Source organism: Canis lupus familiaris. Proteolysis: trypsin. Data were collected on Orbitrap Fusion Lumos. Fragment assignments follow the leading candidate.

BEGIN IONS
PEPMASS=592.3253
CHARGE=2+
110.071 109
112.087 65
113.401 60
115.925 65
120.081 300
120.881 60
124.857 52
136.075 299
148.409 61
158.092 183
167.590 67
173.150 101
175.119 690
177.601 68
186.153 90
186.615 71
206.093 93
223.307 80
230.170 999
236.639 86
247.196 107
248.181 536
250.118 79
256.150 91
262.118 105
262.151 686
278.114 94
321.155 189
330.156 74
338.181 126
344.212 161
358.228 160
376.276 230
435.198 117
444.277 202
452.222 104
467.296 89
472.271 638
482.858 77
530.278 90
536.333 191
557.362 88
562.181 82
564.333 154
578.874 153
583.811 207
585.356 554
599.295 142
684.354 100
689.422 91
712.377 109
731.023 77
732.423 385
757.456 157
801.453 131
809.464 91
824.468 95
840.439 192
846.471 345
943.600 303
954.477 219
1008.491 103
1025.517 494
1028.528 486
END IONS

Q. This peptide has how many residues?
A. A total of 7 residues.

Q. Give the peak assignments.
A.
230.17	cleaved tag
175.12	y1
472.27	b2
585.36	b3
732.42	b4
846.47	b5
120.08	Imm-F
136.08	Imm-Y
583.81	precursor-NH3 2+
444.28	a2
840.44	y6
321.16	y2-NH3
158.09	y1-NH3
344.21	b1
599.30	y4
338.18	y2
435.20	y3-NH3
712.38	y5
262.12	FN internal
452.22	y3
278.11	NY internal
557.36	a3
250.12	NY-CO internal
112.09	Imm-R-NH3

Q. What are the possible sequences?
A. {"(+229.16)-NQLFNYR": "99%"}

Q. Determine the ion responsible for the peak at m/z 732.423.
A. The m/z 732.423 peak is b4, meaning the first 4 residues (NQLF), charge 1+.

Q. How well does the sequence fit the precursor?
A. The deviation from the calculated m/z of 592.3247 is +1.0 ppm.

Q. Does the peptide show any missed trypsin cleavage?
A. Zero missed sites.

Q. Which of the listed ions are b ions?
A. b1, b2, b3, b4 and b5.